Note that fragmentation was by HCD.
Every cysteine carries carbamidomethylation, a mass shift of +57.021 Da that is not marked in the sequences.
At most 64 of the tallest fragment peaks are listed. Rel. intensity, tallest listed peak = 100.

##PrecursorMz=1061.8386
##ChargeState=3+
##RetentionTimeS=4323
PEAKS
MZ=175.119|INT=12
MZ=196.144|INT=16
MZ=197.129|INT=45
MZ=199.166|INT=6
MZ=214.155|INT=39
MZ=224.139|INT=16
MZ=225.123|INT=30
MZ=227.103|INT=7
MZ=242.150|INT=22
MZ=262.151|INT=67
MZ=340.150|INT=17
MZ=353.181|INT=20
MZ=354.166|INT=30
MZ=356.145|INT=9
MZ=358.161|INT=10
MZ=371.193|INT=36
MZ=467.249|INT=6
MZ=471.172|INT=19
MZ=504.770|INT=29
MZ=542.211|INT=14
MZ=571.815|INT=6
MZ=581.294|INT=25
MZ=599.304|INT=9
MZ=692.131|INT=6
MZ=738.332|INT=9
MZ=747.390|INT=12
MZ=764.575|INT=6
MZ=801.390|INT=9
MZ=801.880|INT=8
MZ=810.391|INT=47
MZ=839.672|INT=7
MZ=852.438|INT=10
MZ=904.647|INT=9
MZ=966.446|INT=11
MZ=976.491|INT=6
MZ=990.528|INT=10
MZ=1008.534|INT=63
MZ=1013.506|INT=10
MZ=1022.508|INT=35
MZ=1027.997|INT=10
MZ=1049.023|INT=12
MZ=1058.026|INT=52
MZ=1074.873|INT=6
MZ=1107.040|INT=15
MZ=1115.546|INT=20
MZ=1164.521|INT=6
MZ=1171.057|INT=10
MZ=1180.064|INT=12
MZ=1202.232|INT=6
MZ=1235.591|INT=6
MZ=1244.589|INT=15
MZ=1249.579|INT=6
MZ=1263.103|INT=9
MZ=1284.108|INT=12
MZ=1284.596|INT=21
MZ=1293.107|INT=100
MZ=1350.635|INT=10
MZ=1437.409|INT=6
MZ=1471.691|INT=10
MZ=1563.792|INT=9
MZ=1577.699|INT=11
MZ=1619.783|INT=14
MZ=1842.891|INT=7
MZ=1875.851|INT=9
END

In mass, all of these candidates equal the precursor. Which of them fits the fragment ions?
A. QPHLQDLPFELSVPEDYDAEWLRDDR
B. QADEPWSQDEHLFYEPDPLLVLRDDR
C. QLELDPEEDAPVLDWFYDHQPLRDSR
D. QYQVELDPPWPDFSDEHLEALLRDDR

The answer is C. Matched b and y ions per candidate: 1 for A, 1 for B, 17 for C and 1 for D.

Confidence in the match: 99%
Peak annotations: 175.119 [y1] | 197.129 [internal PV] | 214.155 [a2] | 224.139 [b2-H2O] | 225.123 [b2-NH3] | 227.103 [internal PE] | 242.150 [b2] | 262.151 [y2] | 340.150 [internal ELD-H2O] | 353.181 [b3-H2O] | 354.166 [b3-NH3] | 356.145 [internal PEE] | 358.161 [internal ELD] | 371.193 [b3] | 467.249 [b4-NH3] | 471.172 [internal DPEE] | 504.770 [y8^2+] | 542.211 [internal PEEDA] | 581.294 [b5-H2O] | 599.304 [b5] | 801.390 [y12-H2O^2+] | 801.880 [y12-NH3^2+] | 810.391 [y12^2+] | 990.528 [y8-H2O] | 1008.534 [y8] | 1013.506 [y16-H2O^2+] | 1022.508 [y16^2+] | 1049.023 [y17-H2O^2+] | 1058.026 [y17^2+] | 1115.546 [y18^2+] | 1171.057 [y19-H2O^2+] | 1180.064 [y19^2+] | 1244.589 [y20^2+] | 1284.108 [y21-H2O^2+] | 1284.596 [y21-NH3^2+] | 1293.107 [y21^2+] | 1350.635 [y22^2+] | 1471.691 [y24^2+] | 1619.783 [y12]